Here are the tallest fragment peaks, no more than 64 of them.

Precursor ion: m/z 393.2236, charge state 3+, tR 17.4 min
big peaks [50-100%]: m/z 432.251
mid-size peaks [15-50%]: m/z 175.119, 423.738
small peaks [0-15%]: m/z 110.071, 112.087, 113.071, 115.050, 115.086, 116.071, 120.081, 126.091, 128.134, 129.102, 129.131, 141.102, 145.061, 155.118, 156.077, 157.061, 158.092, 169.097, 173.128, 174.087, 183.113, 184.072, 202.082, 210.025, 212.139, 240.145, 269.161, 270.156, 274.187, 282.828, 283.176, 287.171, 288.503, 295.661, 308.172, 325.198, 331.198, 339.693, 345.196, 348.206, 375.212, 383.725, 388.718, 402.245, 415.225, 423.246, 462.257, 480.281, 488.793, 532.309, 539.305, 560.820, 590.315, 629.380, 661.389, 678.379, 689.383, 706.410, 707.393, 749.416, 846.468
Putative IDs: {"GGSLPARHQVR": "99%"}
Modifications: none | Chemical formula: C49H84N20O14 | Precursor mass error: +1.2 ppm | Explained intensity: 75% | Bond coverage: 10 of 10 | Source protein: Basement membrane-specific heparan sulfate proteoglycan core protein (Hspg2, E9PZ16) | Species: Mus musculus | Observed mass: 1176.649 Da | Stretches of unproven order: none
Matched peaks:
110.071 imm H
112.087 imm R-NH3
115.050 b2+
141.102 internal PA-CO
145.061 internal GS
158.092 y1-NH3+
169.097 internal PA
174.087 a3+
175.119 y1+
184.072 b3-H2O+
202.082 b3+
270.156 y4++
274.187 y2+
325.198 internal PAR
339.693 y5-NH3++
348.206 y5++
375.212 y6-NH3++
383.725 y6++
402.245 y3+
423.738 y7-NH3++
432.251 y7++
462.257 internal PARH
480.281 y8-NH3++
488.793 y8++
532.309 y9++
539.305 y4+
560.820 y10++
590.315 internal PARHQ
678.379 y5-NH3+
689.383 internal PARHQV
749.416 y6-NH3+
846.468 y7-NH3+

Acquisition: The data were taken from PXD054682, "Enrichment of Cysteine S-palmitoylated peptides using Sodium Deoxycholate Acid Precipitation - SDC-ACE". Species in the dataset: Acyrthosiphon pisum and Mus musculus. The sample: material: tissue membrane protein fraction (pooled TMT mix of six tissues); tmt channels: kidney, heart, brain, liver, brown adipose tissue, white adipose tissue (2 replicates each), tissue mixture; extract: SDC-ACE enriched de-palmitoylated peptides; method: TMTpro labelling, high pH RP fractionation, Orbitrap Exploris 480, HCD; fraction: high pH fraction 03. The peptides result from digestion with trypsin. The fragments were produced by HCD.